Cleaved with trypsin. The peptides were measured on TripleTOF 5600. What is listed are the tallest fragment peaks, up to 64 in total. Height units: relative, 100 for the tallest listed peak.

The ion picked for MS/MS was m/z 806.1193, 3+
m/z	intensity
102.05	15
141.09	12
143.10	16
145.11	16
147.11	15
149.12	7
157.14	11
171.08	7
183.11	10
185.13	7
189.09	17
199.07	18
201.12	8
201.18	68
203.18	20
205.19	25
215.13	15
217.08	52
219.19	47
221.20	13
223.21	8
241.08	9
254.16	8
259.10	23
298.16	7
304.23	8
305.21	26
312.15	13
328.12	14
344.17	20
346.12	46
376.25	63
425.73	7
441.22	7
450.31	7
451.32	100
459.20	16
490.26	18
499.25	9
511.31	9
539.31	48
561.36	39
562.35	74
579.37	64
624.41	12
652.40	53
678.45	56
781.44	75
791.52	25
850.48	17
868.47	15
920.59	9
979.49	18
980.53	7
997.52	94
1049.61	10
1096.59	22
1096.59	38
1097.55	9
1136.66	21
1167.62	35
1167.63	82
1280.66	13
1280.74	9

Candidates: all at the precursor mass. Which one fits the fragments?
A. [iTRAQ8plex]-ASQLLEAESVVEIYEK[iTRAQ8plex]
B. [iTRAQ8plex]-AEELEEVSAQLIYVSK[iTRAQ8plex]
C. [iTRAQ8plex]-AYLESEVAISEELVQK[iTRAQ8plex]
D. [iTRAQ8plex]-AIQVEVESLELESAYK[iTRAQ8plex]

Option C: [iTRAQ8plex]-AYLESEVAISEELVQK[iTRAQ8plex]. Matched b and y ion counts: 2 for A, 2 for B, 15 for C and 2 for D.

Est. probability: 99%
Ions assigned: 451.32 y1; 579.37 y2; 678.45 y3; 791.52 y4; 920.59 y5; 1049.61 y6; 1136.66 y7; 376.25 b1; 539.31 b2; 652.40 b3; 781.44 b4; 868.47 b5; 997.52 b6; 1096.59 b7; 1167.62 b8; 562.35 y2-NH3; 850.48 b5-H2O; 979.49 b6-H2O; 511.31 a2; 624.41 a3; 183.11 int. IS-H2O; 189.09 int. ES-CO; 199.07 int. ES-H2O; 201.12 int. IS; 217.08 int. ES; 328.12 int. ESE-H2O; 346.12 int. ESE; 459.20 int. LESE; 102.05 imm(E)